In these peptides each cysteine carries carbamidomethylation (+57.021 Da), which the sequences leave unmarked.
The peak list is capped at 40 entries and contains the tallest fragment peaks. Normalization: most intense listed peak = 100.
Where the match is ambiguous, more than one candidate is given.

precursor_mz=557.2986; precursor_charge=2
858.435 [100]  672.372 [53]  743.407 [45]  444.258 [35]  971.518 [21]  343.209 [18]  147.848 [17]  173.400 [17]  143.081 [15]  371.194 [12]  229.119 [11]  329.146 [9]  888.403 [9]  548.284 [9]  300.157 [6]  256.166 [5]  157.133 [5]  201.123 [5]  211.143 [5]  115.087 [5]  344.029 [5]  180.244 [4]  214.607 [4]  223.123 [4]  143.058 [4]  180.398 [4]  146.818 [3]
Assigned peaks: 343.209 [y3+ +PAR] | 444.258 [y4+ +T] | 672.372 [y6+ +N[+0.9840]I] | 743.407 [y7+ +A] | 858.435 [y8+ +D] | 971.518 [y9+ +I] | 143.081 [b2+ +AA] | 256.166 [b3+ +I] | 371.194 [b4+ +D] | 115.087 [a2+] | 201.123 [int. ID-CO] | 229.119 [int. ID] | 300.157 [int. AID]
Candidate sequences:
  AAIDAN[+0.9840]ITPAR, 95%
Elemental formula: C47H80N14O17
Monoisotopic mass: 1112.5826 Da
Precursor error: +0.1 ppm
Intensity explained: 77%
Backbone bonds with an ion: 6 of 10
Neutral mass: 1112.583 Da
Residues whose order the peaks leave open: N6-I7, P9-R11

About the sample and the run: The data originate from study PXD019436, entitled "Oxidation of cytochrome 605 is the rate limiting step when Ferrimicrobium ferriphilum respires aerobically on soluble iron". The analysed material came from Ferrimicrobium acidiphilum DSM 19497. Sample conditions: run type: fraction series; strain: DSM 19497; material: cells; fraction: basic reverse phase fraction 04. Cleavage enzyme: trypsin. Spectra were recorded on Orbitrap Fusion using HCD fragmentation.